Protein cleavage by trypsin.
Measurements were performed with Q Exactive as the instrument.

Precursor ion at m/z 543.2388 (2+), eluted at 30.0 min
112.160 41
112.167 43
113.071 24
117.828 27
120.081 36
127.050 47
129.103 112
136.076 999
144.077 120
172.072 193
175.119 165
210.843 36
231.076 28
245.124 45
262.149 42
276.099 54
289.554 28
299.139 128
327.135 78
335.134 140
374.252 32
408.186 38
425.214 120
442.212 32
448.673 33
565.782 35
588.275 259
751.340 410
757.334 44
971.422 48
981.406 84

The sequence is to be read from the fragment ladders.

Converting the precursor at m/z 543.2388 (2+) to neutral mass gives 1084.463 Da.

For the y series, read from the C-terminus and start from water plus a proton (19.018):
y1 175.119: +156.101 = R
y2 262.149: +87.030 = S
y3 425.214: +163.065 = Y
y4 588.275: +163.061 = Y
y5 751.340: +163.065 = Y
y7 971.422: +220.082 = perhaps G + Y (order unknown)
Gap between the last y ion and the whole peptide (MH+): 114.05 = N

Reading the b ions from the N-terminus, with a proton (1.007) as the start:
b2 172.072: +171.065 = perhaps G + N (order unknown)
b3 335.134: +163.062 = Y

Joining the ladders at b 172.072 and y 971.422: 57.02 = G

So the match is NGYYYYSR, and its mass works out to 1084.461 Da.

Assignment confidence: 99%
Fragment ions: 136.076 Imm-Y | 751.340 y5 | 588.275 y4 | 172.072 b2 | 175.119 y1 | 335.134 b3 | 299.139 internal YY-CO | 425.214 y3 | 144.077 a2 | 327.135 internal YY | 971.422 y7 | 245.124 y2-NH3 | 262.149 y2 | 408.186 y3-NH3